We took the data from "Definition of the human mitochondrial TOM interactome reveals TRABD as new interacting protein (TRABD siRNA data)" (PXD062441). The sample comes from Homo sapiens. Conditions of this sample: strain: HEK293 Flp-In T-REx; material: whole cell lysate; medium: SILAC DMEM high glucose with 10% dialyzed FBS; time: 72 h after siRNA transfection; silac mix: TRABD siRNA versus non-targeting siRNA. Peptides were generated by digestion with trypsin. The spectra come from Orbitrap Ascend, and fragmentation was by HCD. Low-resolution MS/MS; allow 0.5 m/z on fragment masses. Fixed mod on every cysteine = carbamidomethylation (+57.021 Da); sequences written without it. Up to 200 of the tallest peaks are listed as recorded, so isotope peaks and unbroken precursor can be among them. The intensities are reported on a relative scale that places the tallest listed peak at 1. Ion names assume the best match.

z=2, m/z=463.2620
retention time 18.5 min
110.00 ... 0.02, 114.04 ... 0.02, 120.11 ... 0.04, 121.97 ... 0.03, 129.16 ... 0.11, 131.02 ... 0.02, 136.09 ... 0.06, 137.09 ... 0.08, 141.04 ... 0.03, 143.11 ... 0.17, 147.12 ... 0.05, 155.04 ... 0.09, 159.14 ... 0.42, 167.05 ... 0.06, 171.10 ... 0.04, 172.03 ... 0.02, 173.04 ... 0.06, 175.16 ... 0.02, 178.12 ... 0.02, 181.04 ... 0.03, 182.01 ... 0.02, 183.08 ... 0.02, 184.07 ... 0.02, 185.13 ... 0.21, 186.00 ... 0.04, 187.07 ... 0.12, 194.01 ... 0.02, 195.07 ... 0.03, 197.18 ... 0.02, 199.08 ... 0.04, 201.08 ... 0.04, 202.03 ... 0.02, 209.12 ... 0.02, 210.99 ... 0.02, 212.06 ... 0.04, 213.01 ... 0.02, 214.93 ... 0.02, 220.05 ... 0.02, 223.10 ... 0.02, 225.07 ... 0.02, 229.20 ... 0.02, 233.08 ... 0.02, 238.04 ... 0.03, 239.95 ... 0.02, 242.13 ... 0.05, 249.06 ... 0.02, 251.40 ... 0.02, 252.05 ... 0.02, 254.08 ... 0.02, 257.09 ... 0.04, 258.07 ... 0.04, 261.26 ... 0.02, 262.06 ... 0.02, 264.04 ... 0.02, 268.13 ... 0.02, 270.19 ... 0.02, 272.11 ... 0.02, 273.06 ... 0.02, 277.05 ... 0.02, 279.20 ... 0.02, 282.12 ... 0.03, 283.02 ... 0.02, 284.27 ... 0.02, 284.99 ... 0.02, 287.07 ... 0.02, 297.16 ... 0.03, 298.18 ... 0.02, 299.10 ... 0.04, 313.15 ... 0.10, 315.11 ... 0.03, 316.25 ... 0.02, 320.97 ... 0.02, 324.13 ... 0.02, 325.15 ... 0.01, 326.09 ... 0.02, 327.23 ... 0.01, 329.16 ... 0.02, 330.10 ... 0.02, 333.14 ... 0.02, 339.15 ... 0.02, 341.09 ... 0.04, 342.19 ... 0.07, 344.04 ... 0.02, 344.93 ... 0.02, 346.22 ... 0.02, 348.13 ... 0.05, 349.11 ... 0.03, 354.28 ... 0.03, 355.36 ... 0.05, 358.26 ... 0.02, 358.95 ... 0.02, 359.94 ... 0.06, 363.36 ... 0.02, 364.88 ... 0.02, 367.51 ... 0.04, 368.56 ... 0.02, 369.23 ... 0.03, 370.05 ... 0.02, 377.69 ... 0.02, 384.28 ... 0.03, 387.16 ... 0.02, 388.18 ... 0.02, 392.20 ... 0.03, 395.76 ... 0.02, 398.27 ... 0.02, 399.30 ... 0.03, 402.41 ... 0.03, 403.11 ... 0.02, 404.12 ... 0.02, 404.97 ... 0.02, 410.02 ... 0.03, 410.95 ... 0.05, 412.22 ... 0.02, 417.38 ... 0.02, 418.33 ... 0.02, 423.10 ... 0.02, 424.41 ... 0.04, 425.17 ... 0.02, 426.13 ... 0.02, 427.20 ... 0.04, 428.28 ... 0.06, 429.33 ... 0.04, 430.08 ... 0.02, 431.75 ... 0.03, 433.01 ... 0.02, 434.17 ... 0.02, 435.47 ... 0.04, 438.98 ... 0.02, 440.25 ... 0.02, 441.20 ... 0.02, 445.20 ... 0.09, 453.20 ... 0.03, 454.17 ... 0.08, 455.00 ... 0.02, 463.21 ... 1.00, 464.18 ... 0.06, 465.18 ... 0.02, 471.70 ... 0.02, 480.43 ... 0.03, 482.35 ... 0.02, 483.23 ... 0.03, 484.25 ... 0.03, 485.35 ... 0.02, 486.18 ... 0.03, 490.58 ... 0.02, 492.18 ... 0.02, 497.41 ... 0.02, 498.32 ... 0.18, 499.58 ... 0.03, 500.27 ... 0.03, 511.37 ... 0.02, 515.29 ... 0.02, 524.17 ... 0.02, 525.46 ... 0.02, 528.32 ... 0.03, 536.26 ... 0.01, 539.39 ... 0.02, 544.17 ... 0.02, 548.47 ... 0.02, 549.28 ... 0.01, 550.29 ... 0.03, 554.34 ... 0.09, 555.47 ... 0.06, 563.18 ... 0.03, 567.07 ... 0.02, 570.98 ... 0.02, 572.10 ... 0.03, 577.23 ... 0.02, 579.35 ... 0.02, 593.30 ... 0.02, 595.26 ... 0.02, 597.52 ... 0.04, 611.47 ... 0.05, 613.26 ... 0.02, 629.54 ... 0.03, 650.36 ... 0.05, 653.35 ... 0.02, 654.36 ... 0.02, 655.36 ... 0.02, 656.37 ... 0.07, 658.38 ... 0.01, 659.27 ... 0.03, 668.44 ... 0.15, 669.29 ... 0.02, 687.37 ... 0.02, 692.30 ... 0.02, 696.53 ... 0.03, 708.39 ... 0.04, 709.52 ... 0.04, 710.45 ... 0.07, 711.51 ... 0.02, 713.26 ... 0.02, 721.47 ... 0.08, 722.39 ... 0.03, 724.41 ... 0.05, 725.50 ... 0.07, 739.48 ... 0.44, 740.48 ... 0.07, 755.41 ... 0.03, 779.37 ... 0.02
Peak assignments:
ion	m/z
y1	155.04
y2	212.06
y3	313.15
y5	498.32
y6	611.47
y7	668.44
y8	739.48
b2	187.07
b3	258.07
b5	428.28
y1-H2O	137.09
y7-H2O	650.36
y8-H2O	721.47
a2	159.14
y7 M+1	669.29
y8 M+1	740.48
Hits:
- SVAGIGQTGK[+8.0142] 99%
Precursor mass error: -2.7 ppm
Share of listed intensity explained: 24%
Source protein: Scavenger receptor class B member 1 (SCARB1, Q8WTV0)
Protein positions: 396-405